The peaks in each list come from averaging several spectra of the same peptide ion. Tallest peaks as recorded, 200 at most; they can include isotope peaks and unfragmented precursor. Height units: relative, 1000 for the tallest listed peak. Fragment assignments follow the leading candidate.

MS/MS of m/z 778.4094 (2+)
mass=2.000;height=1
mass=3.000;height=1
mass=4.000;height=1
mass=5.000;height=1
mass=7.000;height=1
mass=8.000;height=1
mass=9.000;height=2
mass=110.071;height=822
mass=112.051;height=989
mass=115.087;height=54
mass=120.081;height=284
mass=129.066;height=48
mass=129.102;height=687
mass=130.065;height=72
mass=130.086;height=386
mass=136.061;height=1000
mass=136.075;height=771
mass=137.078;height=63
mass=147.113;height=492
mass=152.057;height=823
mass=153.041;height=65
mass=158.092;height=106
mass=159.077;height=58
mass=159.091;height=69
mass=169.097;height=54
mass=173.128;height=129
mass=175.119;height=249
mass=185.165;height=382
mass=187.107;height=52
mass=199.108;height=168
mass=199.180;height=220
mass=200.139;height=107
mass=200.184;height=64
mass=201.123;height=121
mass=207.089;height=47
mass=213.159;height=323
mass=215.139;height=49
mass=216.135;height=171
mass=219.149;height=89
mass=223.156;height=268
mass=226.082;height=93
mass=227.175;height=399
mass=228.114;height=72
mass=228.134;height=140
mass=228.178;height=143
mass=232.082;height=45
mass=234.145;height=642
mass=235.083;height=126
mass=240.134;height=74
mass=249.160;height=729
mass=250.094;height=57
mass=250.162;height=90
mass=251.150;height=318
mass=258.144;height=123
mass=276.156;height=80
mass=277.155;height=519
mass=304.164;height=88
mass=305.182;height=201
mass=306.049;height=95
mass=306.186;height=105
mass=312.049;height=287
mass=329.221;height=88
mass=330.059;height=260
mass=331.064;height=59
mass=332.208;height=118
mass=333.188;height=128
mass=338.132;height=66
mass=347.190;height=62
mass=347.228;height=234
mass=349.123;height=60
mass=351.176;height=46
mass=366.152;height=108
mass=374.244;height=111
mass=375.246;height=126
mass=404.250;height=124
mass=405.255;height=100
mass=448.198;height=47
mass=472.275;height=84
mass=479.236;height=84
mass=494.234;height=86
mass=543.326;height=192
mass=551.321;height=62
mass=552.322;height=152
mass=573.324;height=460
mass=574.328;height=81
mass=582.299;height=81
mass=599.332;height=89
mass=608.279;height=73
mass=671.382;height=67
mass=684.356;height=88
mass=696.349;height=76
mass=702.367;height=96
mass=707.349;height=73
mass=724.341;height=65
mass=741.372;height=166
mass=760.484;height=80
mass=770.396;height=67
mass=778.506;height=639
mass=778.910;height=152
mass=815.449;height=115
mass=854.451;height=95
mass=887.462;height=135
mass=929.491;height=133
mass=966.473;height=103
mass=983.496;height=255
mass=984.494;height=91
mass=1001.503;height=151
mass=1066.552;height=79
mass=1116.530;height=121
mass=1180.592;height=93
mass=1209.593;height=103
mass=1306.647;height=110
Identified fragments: 147.113 y1 +K; 234.145 y2 +S; 347.228 y3 +L; 573.324 y5 +PE; 702.367 y6 +E; 815.449 y7 +I; 929.491 y8 +N; 1066.552 y9 +H; 1180.592 y10 +N; 277.155 b2 +YL; 741.372 b6; 854.451 b7 +I; 983.496 b8 +E; 1209.593 b10 +PE; 129.102 y1-H2O; 130.086 y1-NH3; 216.135 y2-H2O; 329.221 y3-H2O; 684.356 y6-H2O; 724.341 b6-NH3; 966.473 b8-NH3; 696.349 b12-H2O++; 249.160 a2; 351.176 int VNH; 366.152 int NHN; 479.236 int NHNI; 494.234 int HNIE; 110.071 immonium H; 136.075 immonium Y; 137.078 immonium Y 13C; 250.162 a2 13C; 574.328 y5 13C; 984.494 b8 13C
Best hit: YLVNHNIEPELSK (confidence 99%)
Mods: none | Formula: C70H110N18O22 | Theoretical neutral mass: 1554.8042 Da | Bond coverage: 10 of 12 | Order taken from the database: Y1-L2, P9-E10

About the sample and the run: The biological material was derived from Escherichia coli. MS/MS fragmentation: HCD.